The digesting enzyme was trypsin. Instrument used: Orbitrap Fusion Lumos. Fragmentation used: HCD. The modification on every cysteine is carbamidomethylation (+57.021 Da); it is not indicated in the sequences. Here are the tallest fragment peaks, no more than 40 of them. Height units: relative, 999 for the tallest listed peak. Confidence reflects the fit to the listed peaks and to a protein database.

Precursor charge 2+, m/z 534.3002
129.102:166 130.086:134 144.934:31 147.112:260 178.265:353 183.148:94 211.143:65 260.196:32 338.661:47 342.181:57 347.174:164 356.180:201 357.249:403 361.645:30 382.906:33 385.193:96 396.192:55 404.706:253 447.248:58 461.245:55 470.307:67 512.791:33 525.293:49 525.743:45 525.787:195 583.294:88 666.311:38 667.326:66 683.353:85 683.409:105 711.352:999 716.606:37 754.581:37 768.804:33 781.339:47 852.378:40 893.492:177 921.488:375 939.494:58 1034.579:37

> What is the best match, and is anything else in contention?
NNRPTQPLK
Probability correct: 0.99

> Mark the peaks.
{"y1-H2O": 129.102, "y1-NH3": 130.086, "y1": 147.112, "int PL-CO": 183.148, "int PL": 211.143, "y2": 260.196, "b6-H2O++": 347.174, "b6++": 356.180, "y3": 357.249, "b3": 385.193, "b7-NH3++": 396.192, "b7++": 404.706, "b8++": 461.245, "precursor-H2O++": 525.293, "precursor-NH3++": 525.787, "b5": 583.294, "a6": 683.353, "y6": 683.409, "b6": 711.352, "a8": 893.492, "b8": 921.488}

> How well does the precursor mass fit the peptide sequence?
The theoretical m/z is 534.3014, which gives an error of -2.3 ppm.